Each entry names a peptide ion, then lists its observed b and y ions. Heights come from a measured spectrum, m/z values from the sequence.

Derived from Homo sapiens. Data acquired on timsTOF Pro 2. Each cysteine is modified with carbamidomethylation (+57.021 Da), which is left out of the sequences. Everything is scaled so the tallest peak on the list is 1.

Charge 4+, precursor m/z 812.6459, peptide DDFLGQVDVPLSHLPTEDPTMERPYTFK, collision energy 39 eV
231.061:0.577 <b2>
378.130:0.221 <b3>
491.214:0.396 <b4>
548.235:0.297 <b5>
635.318:0.577 <y10^2>
655.345:0.437 <y5>
676.294:0.392 <b6>
692.832:0.041 <y11^2>
775.362:0.315 <b7>
856.403:1.000 <y14^2>
981.475:0.324 <y16^2>
1024.991:0.414 <y17^2>
1081.533:0.311 <y18^2>
1130.059:0.779 <y19^2>
1237.107:0.257 <y21^2>

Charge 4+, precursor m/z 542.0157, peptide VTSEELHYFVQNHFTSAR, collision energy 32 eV
333.188:0.802 <y3>
359.685:0.934 <y6^2>
416.707:0.054 <y7^2>
417.198:0.425 <b4>
434.236:0.760 <y4>
530.270:0.473 <y9^2>
553.761:1.000 <b9^2>
581.304:0.497 <y5>
603.804:0.473 <y10^2>
667.325:0.305 <b11^2>
685.336:0.599 <y11^2>
718.363:0.443 <y6>
724.346:0.503 <b12^2>
753.865:0.377 <y12^2>
810.408:0.646 <y13^2>
832.406:0.419 <y7>
874.929:0.707 <y14^2>
960.450:0.611 <b16^2>
960.465:0.365 <y8>
1033.490:0.311 <y17^2>
1206.601:0.228 <y10>
1369.665:0.186 <y11>

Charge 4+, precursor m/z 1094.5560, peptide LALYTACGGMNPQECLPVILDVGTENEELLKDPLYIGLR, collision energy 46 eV
461.276:0.592 <b4>
562.324:0.744 <b5>
633.361:0.744 <b6>
734.456:0.352 <y6>
793.391:0.360 <b7>
850.413:0.536 <b8>
946.536:0.408 <y8>
980.523:0.904 <y17^2>
1030.057:0.768 <y18^2>
1038.475:0.296 <b10>
1074.631:0.744 <y9>
1087.571:0.968 <y19^2>
1152.518:0.504 <b11>
1200.655:0.640 <y21^2>
1250.189:0.504 <y22^2>
1298.715:0.824 <y23^2>
1355.257:1.000 <y24^2>